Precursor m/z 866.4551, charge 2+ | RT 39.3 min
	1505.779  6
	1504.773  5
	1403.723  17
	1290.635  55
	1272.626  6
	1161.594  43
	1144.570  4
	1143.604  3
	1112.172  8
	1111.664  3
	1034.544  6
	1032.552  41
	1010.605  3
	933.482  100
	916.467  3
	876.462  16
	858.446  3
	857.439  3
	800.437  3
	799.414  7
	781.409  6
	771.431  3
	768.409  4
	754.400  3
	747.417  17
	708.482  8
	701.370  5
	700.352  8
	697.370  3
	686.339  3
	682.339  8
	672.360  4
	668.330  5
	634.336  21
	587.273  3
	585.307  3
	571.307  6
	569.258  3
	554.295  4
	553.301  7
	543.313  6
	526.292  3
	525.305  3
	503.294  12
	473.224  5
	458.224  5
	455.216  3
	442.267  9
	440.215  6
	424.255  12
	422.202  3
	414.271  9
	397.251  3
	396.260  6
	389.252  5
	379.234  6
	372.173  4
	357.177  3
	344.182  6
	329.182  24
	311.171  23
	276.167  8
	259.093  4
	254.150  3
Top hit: GGITLEEVGEIMNLTR, probability 0.99
Modified residues: none
Precursor mass error: +4.8 ppm
Bond coverage: 12 of 15
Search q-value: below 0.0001
From protein: DNA-binding protein AsgB (asgB, Q1D899)
Taxon: Myxococcus xanthus
Order not shown by the fragments: G1-I3, T15-R16
Explained peaks:
	1505.779  6 = y13 isotope
	1504.773  5 = y13
	1403.723  17 = y12
	1290.635  55 = y11
	1272.626  6 = y11-18
	1161.594  43 = y10
	1144.570  4 = y10-17
	1143.604  3 = none
	1112.172  8 = none
	1111.664  3 = none
	1034.544  6 = none
	1032.552  41 = y9
	1010.605  3 = none
	933.482  100 = y8
	916.467  3 = none
	876.462  16 = y7
	858.446  3 = y7-18
	857.439  3 = prec-18^2+
	800.437  3 = none
	799.414  7 = b8
	781.409  6 = b8-18
	771.431  3 = a8
	768.409  4 = none
	754.400  3 = none
	747.417  17 = y6
	708.482  8 = none
	701.370  5 = none
	700.352  8 = b7
	697.370  3 = none
	686.339  3 = none
	682.339  8 = b7-18
	672.360  4 = a7
	668.330  5 = none
	634.336  21 = y5
	587.273  3 = none
	585.307  3 = none
	571.307  6 = b6
	569.258  3 = none
	554.295  4 = none
	553.301  7 = b6-18
	543.313  6 = a6
	526.292  3 = none
	525.305  3 = none
	503.294  12 = y4
	473.224  5 = internal TLEE
	458.224  5 = none
	455.216  3 = none
	442.267  9 = b5
	440.215  6 = none
	424.255  12 = b5-18
	422.202  3 = none
	414.271  9 = a5
	397.251  3 = none
	396.260  6 = none
	389.252  5 = y3
	379.234  6 = none
	372.173  4 = none
	357.177  3 = none
	344.182  6 = internal TLE
	329.182  24 = b4
	311.171  23 = b4-18
	276.167  8 = y2
	259.093  4 = internal EE
	254.150  3 = none

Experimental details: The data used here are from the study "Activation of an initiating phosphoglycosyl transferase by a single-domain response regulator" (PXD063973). The sample is from Myxococcus xanthus DK 1622. Cells grown exponentially in 1% CTT broth; whole-cell SLS lysis, trypsin digest and DIA, or biotin labelling, streptavidin pull-down and on-bead digest with DDA; nanoLC C18, Orbitrap Exploris 480, HCD. Experimental condition: strain: DK1622 background; material: cells. The enzyme used for digestion was trypsin. The fragmentation method was HCD, and the measurements were made on Orbitrap Exploris 480.